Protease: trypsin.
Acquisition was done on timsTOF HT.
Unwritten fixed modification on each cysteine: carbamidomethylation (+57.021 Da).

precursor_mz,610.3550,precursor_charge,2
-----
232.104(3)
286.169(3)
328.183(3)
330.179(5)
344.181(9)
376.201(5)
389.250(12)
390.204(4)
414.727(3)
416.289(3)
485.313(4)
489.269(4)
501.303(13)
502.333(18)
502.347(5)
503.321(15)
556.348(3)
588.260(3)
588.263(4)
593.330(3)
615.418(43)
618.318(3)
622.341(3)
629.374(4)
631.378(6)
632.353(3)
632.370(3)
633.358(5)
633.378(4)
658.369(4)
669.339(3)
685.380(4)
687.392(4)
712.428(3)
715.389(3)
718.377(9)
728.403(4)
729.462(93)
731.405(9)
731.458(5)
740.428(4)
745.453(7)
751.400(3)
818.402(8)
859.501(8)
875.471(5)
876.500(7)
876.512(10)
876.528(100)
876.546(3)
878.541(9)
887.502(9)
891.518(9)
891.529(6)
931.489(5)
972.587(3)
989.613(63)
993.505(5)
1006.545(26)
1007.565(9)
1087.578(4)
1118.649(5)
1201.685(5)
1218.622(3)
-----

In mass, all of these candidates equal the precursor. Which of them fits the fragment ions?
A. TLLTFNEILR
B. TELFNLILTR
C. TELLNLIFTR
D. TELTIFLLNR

B, namely TELFNLILTR.

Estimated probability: 0.99
Explained peaks: 344.181: b_3, 389.250: y_3, 390.204: internal ELF, 485.313: y_4-NH3, 502.333: y_4, 588.263: b_5-NH3, 615.418: y_5, 712.428: y_6-NH3, 718.377: b_6, 729.462: y_6, 859.501: y_7-NH3, 876.528: y_7, 972.587: y_8-NH3, 989.613: y_8, 1118.649: y_9
Probably co-isolated: IATLDVMGVLDAMPEKK (3+), giving 501.303: y_4, 818.402: y_7, 931.489: y_8, 1087.578: y_10, 1218.622: y_11